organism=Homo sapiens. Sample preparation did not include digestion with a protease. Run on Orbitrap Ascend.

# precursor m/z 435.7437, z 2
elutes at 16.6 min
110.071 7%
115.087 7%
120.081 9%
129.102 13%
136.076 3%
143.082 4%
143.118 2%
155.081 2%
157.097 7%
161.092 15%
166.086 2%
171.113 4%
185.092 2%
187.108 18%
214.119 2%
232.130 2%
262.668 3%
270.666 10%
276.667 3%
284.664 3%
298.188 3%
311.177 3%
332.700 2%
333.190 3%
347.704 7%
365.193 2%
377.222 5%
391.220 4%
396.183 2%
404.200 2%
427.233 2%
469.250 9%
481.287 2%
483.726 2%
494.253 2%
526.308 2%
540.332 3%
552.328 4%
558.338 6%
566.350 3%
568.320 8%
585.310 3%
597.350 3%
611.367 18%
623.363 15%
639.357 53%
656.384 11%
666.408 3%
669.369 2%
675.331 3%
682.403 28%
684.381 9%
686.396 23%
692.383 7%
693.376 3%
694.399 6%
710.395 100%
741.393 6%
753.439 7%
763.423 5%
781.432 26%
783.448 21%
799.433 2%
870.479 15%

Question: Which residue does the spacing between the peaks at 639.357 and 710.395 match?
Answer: Delta = 71.038; match: alanine (A) (residue mass 71.037).

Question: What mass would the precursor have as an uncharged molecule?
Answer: 869.473 Da. Working: subtract the proton mass 1.00728 from the m/z, then multiply by 2.

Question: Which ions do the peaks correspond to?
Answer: 143.08 = y(2)-H2O, 143.12 = int VA-CO, 157.10 = a(2), 161.09 = y(2), 171.11 = int VA, 185.09 = b(2), 214.12 = y(3)-H2O, 232.13 = y(3), 284.66 = b(5)^2, 311.18 = b(6)-H2O^2, 391.22 = b(8)^2, 427.23 = p-NH3^2, 469.25 = b(4), 481.29 = int PQRV, 552.33 = int PQRVA, 558.34 = y(6), 568.32 = b(5), 611.37 = a(6), 623.36 = int PQRVAA, 639.36 = b(6), 669.37 = y(7)-NH3, 682.40 = a(7), 686.40 = y(7), 692.38 = b(7)-H2O, 710.40 = b(7), 753.44 = a(8), 763.42 = b(8)-H2O, 781.43 = b(8), 783.45 = y(8), 870.48 = p

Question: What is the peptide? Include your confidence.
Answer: SPQRVAAAA
Confidence in the match: secure

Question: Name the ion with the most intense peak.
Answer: Assignment for m/z 710.395: b(7), i.e. the first 7 residues (SPQRVAA), charge 1+.